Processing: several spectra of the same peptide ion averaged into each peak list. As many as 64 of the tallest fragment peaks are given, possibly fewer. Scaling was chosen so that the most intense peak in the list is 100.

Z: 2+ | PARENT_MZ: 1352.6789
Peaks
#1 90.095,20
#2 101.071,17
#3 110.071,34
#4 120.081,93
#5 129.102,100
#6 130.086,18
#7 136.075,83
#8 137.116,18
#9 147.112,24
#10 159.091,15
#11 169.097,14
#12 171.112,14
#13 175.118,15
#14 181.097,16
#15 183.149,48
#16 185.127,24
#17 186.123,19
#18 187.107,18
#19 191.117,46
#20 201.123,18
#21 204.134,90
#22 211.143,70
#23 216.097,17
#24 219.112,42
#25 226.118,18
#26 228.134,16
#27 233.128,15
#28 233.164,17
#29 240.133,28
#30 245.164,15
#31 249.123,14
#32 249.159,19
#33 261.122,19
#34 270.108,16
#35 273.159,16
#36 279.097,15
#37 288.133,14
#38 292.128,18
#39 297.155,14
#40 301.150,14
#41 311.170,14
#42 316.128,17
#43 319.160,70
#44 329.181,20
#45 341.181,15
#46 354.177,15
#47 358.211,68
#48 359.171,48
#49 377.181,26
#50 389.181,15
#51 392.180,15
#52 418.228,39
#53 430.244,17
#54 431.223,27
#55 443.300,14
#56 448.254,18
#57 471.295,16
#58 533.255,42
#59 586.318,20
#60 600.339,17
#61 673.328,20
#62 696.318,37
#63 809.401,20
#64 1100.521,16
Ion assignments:
ion	m/z
y1	147.112
y2	204.134
y3	319.160
y4	418.228
y6	696.318
y7	809.401
y10	1100.521
b2	219.112
b4	377.181
y1-H2O	129.102
y1-NH3	130.086
y2-H2O	186.123
y2-NH3	187.107
y3-H2O	301.150
b4-H2O	359.171
b8-H2O	673.328
a2	191.117
int. PL-CO	183.149
int. PL	211.143
int. GGT	216.097
int. FT	249.123
int. YD	279.097
int. GAY	292.128
int. EKA-H2O	311.170
int. EKA	329.181
int. PLF	358.211
int. LYD	392.180
int. PLFI	471.295
int. PLFIE	600.339
imm F	120.081
imm Y	136.075
Top hit: AFTGVGGTPLFIEKADGAYLYDVDGK (prob. 90%)
Modifications: none
Elemental formula: C125H186N28O39
Intensity explained: 65%
Bonds covered: 9 of 25
Order not shown by the fragments: A1-F2, T3-G4, V5-D16, G17-Y19, Y21-D22

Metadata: The specimen is from Escherichia coli. Fragmentation technique: HCD.